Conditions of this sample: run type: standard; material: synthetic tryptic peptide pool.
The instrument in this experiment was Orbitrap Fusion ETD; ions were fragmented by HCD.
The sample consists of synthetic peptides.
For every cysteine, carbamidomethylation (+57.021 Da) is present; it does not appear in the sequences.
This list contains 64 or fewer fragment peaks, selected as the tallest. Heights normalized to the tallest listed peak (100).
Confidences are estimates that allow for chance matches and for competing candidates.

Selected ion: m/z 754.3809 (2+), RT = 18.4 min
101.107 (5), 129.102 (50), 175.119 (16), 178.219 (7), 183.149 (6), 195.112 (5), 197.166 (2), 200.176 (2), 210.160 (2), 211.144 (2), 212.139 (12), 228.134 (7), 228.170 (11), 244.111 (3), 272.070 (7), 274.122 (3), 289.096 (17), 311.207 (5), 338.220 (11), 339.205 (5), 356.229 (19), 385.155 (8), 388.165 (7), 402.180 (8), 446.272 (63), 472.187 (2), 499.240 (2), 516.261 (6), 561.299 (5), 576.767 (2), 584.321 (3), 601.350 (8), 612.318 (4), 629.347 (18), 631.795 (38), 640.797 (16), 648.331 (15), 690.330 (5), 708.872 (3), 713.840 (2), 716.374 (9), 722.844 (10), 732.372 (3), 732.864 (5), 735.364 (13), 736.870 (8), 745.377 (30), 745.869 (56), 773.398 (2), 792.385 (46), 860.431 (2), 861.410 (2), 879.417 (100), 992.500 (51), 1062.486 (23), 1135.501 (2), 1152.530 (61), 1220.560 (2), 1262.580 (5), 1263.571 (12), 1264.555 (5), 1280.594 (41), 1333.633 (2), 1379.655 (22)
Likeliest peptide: KVQCLSGSSDGTIR, probability 0.99
Calculated monoisotopic mass: 1506.7460 Da
Precursor error: +0.8 ppm
Explained intensity: 84%
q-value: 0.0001
Peak annotations:
101.107 → a1
175.119 → y1
200.176 → a2
210.160 → b2-H2O
211.144 → b2-NH3
228.134 → int(VQ)
228.170 → b2
274.122 → int(CL)
289.096 → int(QC)
338.220 → b3-H2O
339.205 → b3-NH3
356.229 → b3
388.165 → int(VQC)
402.180 → int(QCL)
446.272 → y4
516.261 → b4
561.299 → y5
576.767 → y11++
601.350 → a5
612.318 → b5-NH3
629.347 → b5
631.795 → y12-H2O++
640.797 → y12++
648.331 → y6
690.330 → y13++
716.374 → b6
735.364 → y7
745.377 → p-H2O++
745.869 → p-NH3++
773.398 → b7
792.385 → y8
860.431 → b8
861.410 → y9-H2O
879.417 → y9
992.500 → y10
1062.486 → b10
1135.501 → y11-NH3
1152.530 → y11
1220.560 → b12
1262.580 → y12-H2O
1263.571 → y12-NH3
1264.555 → y12-NH3 isotope
1280.594 → y12
1333.633 → b13
1379.655 → y13